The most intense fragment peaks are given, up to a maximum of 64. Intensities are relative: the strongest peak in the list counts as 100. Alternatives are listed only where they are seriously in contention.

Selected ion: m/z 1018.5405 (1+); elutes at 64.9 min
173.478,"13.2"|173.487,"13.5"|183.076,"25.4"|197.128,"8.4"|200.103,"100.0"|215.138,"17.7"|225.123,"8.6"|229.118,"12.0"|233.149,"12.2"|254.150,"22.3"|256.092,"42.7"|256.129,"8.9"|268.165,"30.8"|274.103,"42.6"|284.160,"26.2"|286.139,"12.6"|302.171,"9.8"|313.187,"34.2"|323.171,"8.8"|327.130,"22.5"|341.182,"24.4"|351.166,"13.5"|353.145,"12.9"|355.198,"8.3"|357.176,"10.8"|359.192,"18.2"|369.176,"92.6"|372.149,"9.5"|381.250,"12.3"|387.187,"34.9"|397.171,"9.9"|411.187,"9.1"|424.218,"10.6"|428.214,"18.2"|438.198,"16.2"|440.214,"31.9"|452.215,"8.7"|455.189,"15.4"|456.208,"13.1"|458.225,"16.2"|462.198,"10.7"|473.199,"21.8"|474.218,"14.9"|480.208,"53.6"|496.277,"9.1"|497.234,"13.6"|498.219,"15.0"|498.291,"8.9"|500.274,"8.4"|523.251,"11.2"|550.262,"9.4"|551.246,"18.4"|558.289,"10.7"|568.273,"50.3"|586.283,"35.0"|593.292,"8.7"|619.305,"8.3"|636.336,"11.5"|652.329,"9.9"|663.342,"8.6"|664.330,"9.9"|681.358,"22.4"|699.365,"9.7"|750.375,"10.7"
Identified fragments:
b2	200.103
y2-H2O	215.138
y2	233.149
int. DGT-H2O	256.092
int. DGT	274.103
int. IDG	286.139
y3-H2O	302.171
b3	313.187
int. QID	357.176
int. GTLS	359.192
int. IDGT	387.187
b4	428.214
a6	558.289
b6-H2O	568.273
b6	586.283
b7-H2O	681.358
b7	699.365
Proposed sequence: AQIDGTLSTI (0.99)
Mods: none
Elemental formula: C43H75N11O17
Calculated mass: 1017.5342 Da
Bond coverage: 6 of 9
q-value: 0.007

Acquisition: The analysed material came from Homo sapiens. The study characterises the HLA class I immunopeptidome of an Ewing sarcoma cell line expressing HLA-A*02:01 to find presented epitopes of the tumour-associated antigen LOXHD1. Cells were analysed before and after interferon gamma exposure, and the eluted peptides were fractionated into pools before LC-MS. Sample conditions: run type: fraction series; strain: SK-N-MC expressing HLA-A*02:01; material: cells; health: Ewing sarcoma; treatment: untreated; extract: HLA class I peptides (bb7.2 immunoprecipitation); fraction: 8. Undigested sample; no protease applied. Instrument = Orbitrap Fusion.